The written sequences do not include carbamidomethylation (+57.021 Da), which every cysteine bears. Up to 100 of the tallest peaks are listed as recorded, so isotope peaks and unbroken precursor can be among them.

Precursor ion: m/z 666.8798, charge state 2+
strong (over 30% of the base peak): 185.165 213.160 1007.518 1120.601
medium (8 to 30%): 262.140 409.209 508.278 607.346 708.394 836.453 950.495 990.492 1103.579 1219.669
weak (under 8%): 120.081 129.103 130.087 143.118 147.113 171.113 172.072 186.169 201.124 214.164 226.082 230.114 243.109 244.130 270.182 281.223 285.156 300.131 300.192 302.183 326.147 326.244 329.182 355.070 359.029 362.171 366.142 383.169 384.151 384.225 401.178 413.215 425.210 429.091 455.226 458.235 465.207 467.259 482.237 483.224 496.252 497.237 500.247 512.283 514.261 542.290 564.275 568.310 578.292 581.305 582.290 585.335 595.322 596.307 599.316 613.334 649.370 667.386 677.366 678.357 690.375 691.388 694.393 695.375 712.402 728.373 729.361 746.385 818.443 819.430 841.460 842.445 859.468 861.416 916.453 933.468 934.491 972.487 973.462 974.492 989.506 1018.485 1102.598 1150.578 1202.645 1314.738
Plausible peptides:
1. IVIGNQTVVFDK - 99%
PTMs: none; Elemental formula: C61H101N15O18; Calculated mass: 1331.7449 Da; Error: +0.1 ppm; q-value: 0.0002; Precursor neutral mass: 1331.745 Da; Residues whose order the peaks leave open: none
Marked peaks: imm F at 120.081, y1-H2O at 129.103, y1-NH3 at 130.087, int(IG-CO) at 143.118, y1 at 147.113, int(IG) at 171.113, int(GN) at 172.072, a2 at 185.165, a2 13C at 186.169, int(TV) at 201.124, b2 at 213.160, b2 13C at 214.164, int(QT) at 230.114, int(NQ) at 243.109, y2-H2O at 244.130, y2 at 262.140, int(VIG) at 270.182, int(IGN) at 285.156, int(GNQ) at 300.131, int(TVV) at 300.192, b3 at 326.244, int(QTV) at 329.182, int(VFD) at 362.171, int(VIGN) at 384.225, int(GNQT) at 401.178, y3 at 409.209, int(IGNQ) at 413.215, y4 at 508.278, y5 at 607.346, y6 at 708.394, y7-H2O at 818.443, y7-NH3 at 819.430, y7 at 836.453, y8-NH3 at 933.468, y8 at 950.495, y9-H2O at 989.506, y9-NH3 at 990.492, y9 at 1007.518, y10-H2O at 1102.598, y10-NH3 at 1103.579, y10 at 1120.601, y11-NH3 at 1202.645, y11 at 1219.669

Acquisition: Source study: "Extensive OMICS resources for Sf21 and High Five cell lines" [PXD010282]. Organisms in this study: Spodoptera frugiperda and Trichoplusia ni. Digested with trypsin. The peak lists were processed by MaxQuant, which moves fragments of known charge to their 1+ m/z.